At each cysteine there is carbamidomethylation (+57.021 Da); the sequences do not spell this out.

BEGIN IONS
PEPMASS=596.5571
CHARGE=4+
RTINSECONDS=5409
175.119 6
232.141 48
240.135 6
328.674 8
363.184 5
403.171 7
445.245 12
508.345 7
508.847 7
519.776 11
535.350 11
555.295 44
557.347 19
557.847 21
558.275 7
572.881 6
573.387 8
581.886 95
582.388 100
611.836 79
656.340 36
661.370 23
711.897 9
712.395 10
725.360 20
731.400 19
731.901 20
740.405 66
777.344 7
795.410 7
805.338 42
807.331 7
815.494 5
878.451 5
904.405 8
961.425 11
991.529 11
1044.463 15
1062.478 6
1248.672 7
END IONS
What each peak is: y1 at 175.119, y2 at 232.141, y7 at 795.410, y9++ at 519.776, y10++ at 555.295, y11++ at 611.836, y12++ at 661.370, y13++ at 711.897, y14++ at 740.405, b6 at 805.338, b6++ at 403.171, b7 at 904.405, b8 at 961.425, b9 at 1062.478, y14-H2O++ at 731.400, b9-H2O at 1044.463, y13++ 13C at 712.395, y14-H2O++ 13C at 731.901
Top hit: (+43.01)-FKDPNCVGTVLASRPHTLDGR
Reliability: secure, 99%
Modifications: carbamylation on the N-terminus
Elemental formula: C101H163N33O32S
Calculated mass: 2382.1863 Da
Error: +5.5 ppm
Explained intensity: 51%
Protein's organism: Homo sapiens
Measured neutral mass: 2382.199 Da
Order not fixed by the main ion series: F1-C6, S13-R14, P15-D19

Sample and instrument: Sample organism: Homo sapiens. The proteins had been digested by trypsin. Fragment ions were generated by HCD.